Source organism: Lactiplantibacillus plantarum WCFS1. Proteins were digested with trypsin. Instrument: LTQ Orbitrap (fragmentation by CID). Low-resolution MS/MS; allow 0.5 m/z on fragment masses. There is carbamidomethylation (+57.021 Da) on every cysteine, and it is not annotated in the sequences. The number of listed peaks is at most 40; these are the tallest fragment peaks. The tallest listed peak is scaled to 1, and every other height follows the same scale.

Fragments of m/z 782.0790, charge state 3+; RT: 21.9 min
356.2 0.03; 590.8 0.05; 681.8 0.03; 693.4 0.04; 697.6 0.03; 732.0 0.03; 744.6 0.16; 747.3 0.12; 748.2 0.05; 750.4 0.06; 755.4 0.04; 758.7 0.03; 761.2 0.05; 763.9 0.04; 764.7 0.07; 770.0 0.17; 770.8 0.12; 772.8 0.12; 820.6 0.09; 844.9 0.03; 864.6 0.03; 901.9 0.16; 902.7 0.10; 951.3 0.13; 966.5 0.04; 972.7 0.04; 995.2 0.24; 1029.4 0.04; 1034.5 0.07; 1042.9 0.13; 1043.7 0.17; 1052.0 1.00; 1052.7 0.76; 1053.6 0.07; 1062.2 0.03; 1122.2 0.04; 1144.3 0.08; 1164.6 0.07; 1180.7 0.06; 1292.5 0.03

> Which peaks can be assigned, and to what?
mz,ion
693.4,y5
750.4,y6 +G
864.6,y7 +N
951.3,y8 +S
1180.7,y10 +KT
590.8,y10²⁺
770.0,y14²⁺
820.6,y15²⁺ +T
901.9,y16²⁺ +Y
995.2,y18²⁺ +GE
1052.0,y19²⁺ +N
744.6,y20³⁺ +K
356.2,b3 +LKN
1164.6,b11
1292.5,b12 +K
697.6,b13²⁺ +T
972.7,b18²⁺
1034.5,y9-H2O
1042.9,y19-H2O²⁺
732.0,b14-H2O²⁺

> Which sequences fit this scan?
LKNGEYTTSAVKTSNGYEIIR (almost certain)